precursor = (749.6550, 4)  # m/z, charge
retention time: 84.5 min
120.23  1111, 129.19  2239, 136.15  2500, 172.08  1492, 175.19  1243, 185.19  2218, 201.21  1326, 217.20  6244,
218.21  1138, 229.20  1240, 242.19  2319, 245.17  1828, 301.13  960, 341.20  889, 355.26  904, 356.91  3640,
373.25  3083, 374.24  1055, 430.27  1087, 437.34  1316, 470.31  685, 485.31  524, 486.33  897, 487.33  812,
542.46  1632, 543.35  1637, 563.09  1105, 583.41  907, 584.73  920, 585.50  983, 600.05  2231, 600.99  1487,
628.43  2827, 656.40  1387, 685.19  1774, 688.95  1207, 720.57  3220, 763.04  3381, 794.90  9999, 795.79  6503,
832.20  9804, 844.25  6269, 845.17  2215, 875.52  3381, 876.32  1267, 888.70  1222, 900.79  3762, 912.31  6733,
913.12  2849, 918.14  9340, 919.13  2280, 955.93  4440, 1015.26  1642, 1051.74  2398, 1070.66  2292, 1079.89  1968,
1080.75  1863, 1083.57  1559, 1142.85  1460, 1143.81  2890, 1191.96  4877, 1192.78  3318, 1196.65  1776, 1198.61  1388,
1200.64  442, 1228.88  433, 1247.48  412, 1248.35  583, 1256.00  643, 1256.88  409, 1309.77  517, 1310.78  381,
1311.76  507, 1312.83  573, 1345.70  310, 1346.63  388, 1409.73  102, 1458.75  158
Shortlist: {"MLQIQPEKDIIVEFIKNEDFKYVR": "99%"}
Modified residues: none
Calculated mass: 2994.5889 Da
Backbone bonds with an ion: 15 of 23
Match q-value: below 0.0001
Residues the ladder does not order: P6-D9, V12-E13, N17-D19, F20-K21, Y22-V23
Peak labels: immonium F = 120.23 | immonium Y = 136.15 | y1 = 175.19 | a2 = 217.20 | b2 = 245.17 | b3-H2O = 355.26 | y5++ = 356.91 | b3 = 373.25 | b3 iso1 = 374.24 | y3 = 437.34 | b4 = 486.33 | b9++ = 542.46 | y13+++ = 563.09 | y9++ = 600.05 | y10++ = 656.40 | y12++ or y19+++ = 794.90 | y13++ = 844.25 | y21+++ = 875.52 | y14++ = 900.79 | y22+++ = 918.14 | y23+++ = 955.93 | y8 = 1070.66 | b9 = 1083.57 | b19++ = 1142.85 | y19++ = 1191.96 | b10 = 1196.65 | y9 = 1198.61 | y20++ = 1256.00 | b11 = 1309.77 | b11 iso1 = 1310.78 | y10 = 1311.76 | y11 = 1458.75

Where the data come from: This one is from Mus musculus. Conditions of this sample: strain: TX1072 female embryonic stem cell line or derived clone; material: embryonic stem cell nuclear extract; extract: anti-FLAG immunoprecipitation, on-bead digest. The peptides come from proteins digested with trypsin. Fragmentation was carried out by HCD, with Orbitrap Fusion as the instrument. Low-resolution MS/MS; allow 0.5 m/z on fragment masses.